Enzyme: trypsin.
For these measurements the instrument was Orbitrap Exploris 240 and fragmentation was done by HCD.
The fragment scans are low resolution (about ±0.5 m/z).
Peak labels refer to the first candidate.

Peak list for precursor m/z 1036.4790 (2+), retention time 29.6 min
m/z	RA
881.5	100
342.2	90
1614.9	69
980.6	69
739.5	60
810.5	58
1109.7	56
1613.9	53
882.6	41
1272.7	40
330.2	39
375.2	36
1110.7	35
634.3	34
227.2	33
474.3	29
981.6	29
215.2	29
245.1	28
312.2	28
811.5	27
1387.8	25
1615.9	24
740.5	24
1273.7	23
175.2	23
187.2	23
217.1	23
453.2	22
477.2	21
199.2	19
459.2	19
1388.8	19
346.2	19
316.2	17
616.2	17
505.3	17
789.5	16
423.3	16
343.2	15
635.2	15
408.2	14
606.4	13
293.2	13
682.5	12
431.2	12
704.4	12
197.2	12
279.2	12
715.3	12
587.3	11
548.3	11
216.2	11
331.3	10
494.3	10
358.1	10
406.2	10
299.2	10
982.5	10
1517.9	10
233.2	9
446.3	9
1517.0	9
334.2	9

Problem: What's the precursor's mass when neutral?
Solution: 2070.943 Da; that is (m/z − 1.00728) times 2.

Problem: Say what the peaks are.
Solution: 881.5 -> y9; 980.6 -> y10; 739.5 -> y7; 810.5 -> y8; 1109.7 -> y11; 1613.9 -> y15; 882.6 -> y9 iso1; 1272.7 -> y12; 330.2 -> b3; 1110.7 -> y11 iso1; 981.6 -> y10 iso1; 215.2 -> b2; 312.2 -> b3-H2O; 811.5 -> y8 iso1; 1387.8 -> y13; 740.5 -> y7 iso1; 1273.7 -> y12 iso1; 175.2 -> y1; 187.2 -> a2; 477.2 -> y4-NH3; 459.2 -> b4; 1388.8 -> y13 iso1; 423.3 -> y3; 682.5 -> y6; 197.2 -> b2-H2O; 494.3 -> y4; 406.2 -> y3-NH3

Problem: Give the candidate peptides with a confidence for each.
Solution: ITDEPEDYEVAAGSTATFR, probability 0.99

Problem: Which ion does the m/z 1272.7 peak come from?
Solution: m/z 1272.7, ion y12, the last 12 residues (YEVAAGSTATFR), charge 1+.

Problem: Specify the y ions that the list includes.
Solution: y1, y3, y4, y6, y7, y8, y9, y10, y11, y12, y13 and y15.